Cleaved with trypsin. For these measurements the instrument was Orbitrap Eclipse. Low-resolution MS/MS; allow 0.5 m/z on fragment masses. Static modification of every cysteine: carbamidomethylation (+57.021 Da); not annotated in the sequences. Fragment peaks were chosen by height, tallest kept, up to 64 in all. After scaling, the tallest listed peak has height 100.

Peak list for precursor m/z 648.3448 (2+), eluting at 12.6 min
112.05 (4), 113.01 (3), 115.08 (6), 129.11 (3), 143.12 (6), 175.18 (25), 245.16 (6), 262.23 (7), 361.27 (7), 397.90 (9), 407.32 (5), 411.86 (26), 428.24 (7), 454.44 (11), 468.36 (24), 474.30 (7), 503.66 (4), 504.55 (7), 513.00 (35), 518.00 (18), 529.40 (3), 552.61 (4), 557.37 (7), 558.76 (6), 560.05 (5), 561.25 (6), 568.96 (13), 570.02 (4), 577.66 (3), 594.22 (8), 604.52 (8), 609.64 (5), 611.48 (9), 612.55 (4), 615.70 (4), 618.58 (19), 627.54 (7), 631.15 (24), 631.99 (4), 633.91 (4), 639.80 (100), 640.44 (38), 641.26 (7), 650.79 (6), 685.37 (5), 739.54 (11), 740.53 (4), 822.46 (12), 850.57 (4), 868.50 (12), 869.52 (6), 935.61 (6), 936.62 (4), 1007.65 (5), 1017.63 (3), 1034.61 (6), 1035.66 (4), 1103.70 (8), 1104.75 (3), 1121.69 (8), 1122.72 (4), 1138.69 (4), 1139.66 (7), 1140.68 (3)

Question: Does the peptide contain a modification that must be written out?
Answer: No modifications to list.

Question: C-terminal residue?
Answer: The residue is arginine (R).

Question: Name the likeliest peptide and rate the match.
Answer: AAEREQHLVSR - 99%

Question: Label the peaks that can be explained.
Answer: 175.18: y(1); 262.23: y(2); 361.27: y(3); 474.30: y(4); 611.48: y(5); 739.54: y(6); 868.50: y(7); 513.00: y(8)^2; 143.12: b(2); 428.24: b(4); 557.37: b(5); 685.37: b(6); 822.46: b(7); 411.86: b(7)^2; 935.61: b(8); 468.36: b(8)^2; 1034.61: b(9); 518.00: b(9)^2; 1121.69: b(10); 245.16: y(2)-17; 850.57: y(7)-18; 1007.65: y(8)-17; 1017.63: b(9)-17; 1103.70: b(10)-18; 115.08: a(2); 639.80: precursor-18^2; 612.55: y(5) 13C; 740.53: y(6) 13C; 869.52: y(7) 13C; 936.62: b(8) 13C; 1035.66: b(9) 13C; 1122.72: b(10) 13C

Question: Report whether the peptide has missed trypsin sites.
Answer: The enzyme failed to cut after R4, giving a count of 1.

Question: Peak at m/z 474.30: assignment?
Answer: Identity of m/z 474.30: y(4) - the last 4 residues (LVSR), charge 1+.

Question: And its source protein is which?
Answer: Uncharacterized protein (TGME49_227000, S8F125), residues 943 to 953.